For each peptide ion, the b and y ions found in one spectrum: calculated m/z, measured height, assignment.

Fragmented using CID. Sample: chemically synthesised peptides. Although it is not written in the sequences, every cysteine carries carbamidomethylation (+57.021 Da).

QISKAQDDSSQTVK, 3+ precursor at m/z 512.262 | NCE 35
647.318   100 y12^2
649.352   39 y6
562.320   22 y5
440.206   17 y8^2
764.378   17 y7
879.405   17 y8
475.287   11 y4
539.754   11 y10^2
603.802   11 y11^2
530.749   6 b10^2

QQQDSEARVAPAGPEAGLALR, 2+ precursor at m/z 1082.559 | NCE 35
832.958   100 y17^2
724.920   25 y15^2
1051.589   24 y11
1018.530   20 y20^2
600.383   15 y6
1042.491   8 b9
883.500   7 y9
1122.627   7 y12
954.537   5 y10
1221.695   5 y13
1564.735   5 b15
689.402   3 y14^2
826.478   3 y8
890.471   3 y18^2
1113.528   3 b10
1448.833   3 y15
789.442   2 y16^2
943.423   2 b8

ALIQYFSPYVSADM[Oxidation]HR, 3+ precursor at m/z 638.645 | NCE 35
744.832   100 y12^2
808.862   87 y13^2
663.301   64 y11^2
865.404   39 y14^2
589.334   26 b5
298.213   8 b3
546.251   7 y9^2
426.271   5 b4
736.403   5 b6
732.309   3 y6
185.128   2 b2
459.213   2 y3
574.240   2 y4
645.277   2 y5

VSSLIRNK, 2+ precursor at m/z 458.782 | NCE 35
409.248   100 y7^2
365.732   79 y6^2
730.457   43 y6
530.341   35 y4
417.257   24 y3
643.425   15 y5
817.489   15 y7
187.108   11 b2
770.452   11 b7
656.409   8 b6
261.156   5 y2
322.216   5 y5^2
387.224   5 b4
385.730   4 b7^2
147.113   3 y1
274.140   3 b3
500.308   3 b5

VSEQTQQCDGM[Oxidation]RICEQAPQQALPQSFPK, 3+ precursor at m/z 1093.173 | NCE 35
703.377   100 y6
1240.668   96 y11
1288.070   75 b22^2
1019.425   74 b17^2
1280.488   35 b11
620.838   34 y11^2
1231.528   29 b21^2
1303.101   25 y22^2
816.461   24 y7
1417.655   24 y24^2
983.906   23 b16^2
1076.431   23 b9
887.499   22 y8
1311.706   19 y12
1196.010   18 b20^2
999.515   17 y17^2
1517.676   16 b26^2
656.356   14 y12^2
1015.557   13 y9
961.404   10 b8
1400.626   10 b24^2
1444.142   10 b25^2
1549.673   8 b13
1067.951   7 b18^2
673.315   6 b6
801.374   6 b7
864.922   6 y15^2
1239.072   6 y21^2
720.386   5 y13^2
919.877   5 b15^2
1073.033   5 y18^2
1101.543   5 y19^2
1436.589   5 b12
478.266   4 y4
784.907   4 y14^2
921.464   4 y16^2
1133.453   4 b10
1367.131   4 y23^2
1439.764   4 y13
1568.807   4 y14
391.234   3 y3
775.340   3 b13^2
1143.616   3 y10
1709.704   3 b14
1728.837   3 y15
572.311   2 y10^2
606.325   2 y5
718.798   2 b12^2
1131.980   2 b19^2
1159.057   2 y20^2
1481.684   2 y25^2
1546.205   2 y26^2
1838.747   2 b15
1841.921   1 y16
1966.805   1 b16

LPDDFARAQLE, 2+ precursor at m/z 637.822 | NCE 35
581.280   100 y10^2
507.754   68 b9^2
1014.500   46 b9
564.296   44 b10^2
616.341   33 y5
687.378   28 y6
1064.501   26 y9
834.447   20 y7
441.198   15 b4
261.145   13 y2
949.474   12 y8
815.405   9 b7
886.442   8 b8
588.266   7 b5
1161.553   7 y10
1127.584   6 b10
326.171   5 b3
659.304   4 b6
460.240   3 y4
475.241   3 y8^2
532.754   3 y9^2
344.193   2 y6^2
211.144   1 b2
389.203   1 y3
443.725   1 b8^2

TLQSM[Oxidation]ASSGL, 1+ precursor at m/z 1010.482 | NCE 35
822.366   100 b8
879.388   89 b9
796.351   82 y8
648.302   77 b6
735.334   64 b7
668.292   55 y7
577.265   31 b5
581.260   25 y6
434.225   12 y5
363.187   8 y4
909.435   5 y9
430.230   4 b4
343.198   2 b3